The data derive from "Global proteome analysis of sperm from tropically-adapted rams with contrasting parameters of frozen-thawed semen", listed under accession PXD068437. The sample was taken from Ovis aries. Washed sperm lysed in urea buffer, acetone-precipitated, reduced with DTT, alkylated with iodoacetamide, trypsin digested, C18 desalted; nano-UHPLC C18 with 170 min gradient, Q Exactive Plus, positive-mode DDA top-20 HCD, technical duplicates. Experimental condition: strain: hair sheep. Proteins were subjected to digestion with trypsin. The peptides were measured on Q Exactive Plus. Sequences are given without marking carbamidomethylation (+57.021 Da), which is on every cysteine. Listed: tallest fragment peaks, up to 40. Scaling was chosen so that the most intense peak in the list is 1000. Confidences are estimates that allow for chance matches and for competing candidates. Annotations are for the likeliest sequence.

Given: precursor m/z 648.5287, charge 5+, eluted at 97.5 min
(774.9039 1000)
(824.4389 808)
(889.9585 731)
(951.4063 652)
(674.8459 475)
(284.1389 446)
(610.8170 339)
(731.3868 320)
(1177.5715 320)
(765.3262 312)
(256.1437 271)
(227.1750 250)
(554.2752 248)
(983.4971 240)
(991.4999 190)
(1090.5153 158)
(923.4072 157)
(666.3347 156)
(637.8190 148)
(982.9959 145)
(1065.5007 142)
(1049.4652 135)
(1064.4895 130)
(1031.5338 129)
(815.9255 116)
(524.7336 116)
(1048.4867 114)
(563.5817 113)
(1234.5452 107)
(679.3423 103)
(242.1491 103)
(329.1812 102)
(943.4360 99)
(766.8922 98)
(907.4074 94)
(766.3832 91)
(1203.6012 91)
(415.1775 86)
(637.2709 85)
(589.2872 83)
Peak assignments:
227.1750,b2
242.1491,LQ internal
256.1437,WP-28 internal
284.1389,WP internal
329.1812,SLQ internal
415.1775,PWM internal
554.2752,y8(2+)
589.2872,b12(2+)
610.8170,y9(2+)
637.8190,b13(2+)
666.3347,y10-17(2+)
674.8459,y10(2+)
679.3423,y5-17
731.3868,y11(2+)
766.3832,y12-17(2+)
774.9039,y12(2+)
815.9255,y13-17(2+)
824.4389,y13(2+)
889.9585,y14(2+)
982.9959,y15(2+)
983.4971,y15(2+) 13C
991.4999,b11
1031.5338,y16(2+)
1090.5153,y8-17
1177.5715,b12
1203.6012,y9-17
Matches:
1. IIGGQDAAHGAWPWMVSLQIFTYHNNRR (90%)
Modified residues: none
Error: +0.9 ppm
Bond coverage: 11 of 27
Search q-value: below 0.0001
Observed mass: 3237.607 Da
Order not shown by the fragments: G3-A11, F21-R28